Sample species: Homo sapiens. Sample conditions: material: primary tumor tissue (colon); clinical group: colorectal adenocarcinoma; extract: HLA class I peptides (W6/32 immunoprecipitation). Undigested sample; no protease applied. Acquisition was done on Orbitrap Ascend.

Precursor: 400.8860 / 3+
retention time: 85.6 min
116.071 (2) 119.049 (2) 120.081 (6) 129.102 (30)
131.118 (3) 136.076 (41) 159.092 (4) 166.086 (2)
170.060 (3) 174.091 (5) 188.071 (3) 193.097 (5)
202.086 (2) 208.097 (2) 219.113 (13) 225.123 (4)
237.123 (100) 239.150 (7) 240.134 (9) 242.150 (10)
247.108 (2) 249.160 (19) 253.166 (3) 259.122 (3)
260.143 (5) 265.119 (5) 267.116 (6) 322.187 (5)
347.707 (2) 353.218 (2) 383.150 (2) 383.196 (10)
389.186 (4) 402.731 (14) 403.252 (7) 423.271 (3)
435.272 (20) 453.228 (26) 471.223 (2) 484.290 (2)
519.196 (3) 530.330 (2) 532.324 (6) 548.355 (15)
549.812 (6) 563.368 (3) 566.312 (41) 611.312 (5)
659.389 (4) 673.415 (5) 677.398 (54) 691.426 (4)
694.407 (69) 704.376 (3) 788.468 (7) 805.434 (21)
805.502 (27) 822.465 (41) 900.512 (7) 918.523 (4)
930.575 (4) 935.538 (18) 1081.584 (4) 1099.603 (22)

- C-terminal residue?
  That is phenylalanine (F).

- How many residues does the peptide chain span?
  It has 9 residues.

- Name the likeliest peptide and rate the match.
  TYMKEILRF
ID confidence: very strong, 99%

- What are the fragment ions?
  120.08,immonium F
136.08,immonium Y
166.09,y1
237.12,a2
247.11,b2-H2O
260.14,internal MK
265.12,b2
322.19,y2
389.19,internal MKE
403.25,y6^2
435.27,y3
548.36,y4
659.39,y5-H2O
677.40,y5
788.47,y6-NH3
805.50,y6
918.52,y7-H2O
1081.58,y8-H2O
1099.60,y8
Probably mixed in: TYIQKIFRM [z=3] - y3 453.23, y4 566.31, y5 694.41, y6 822.47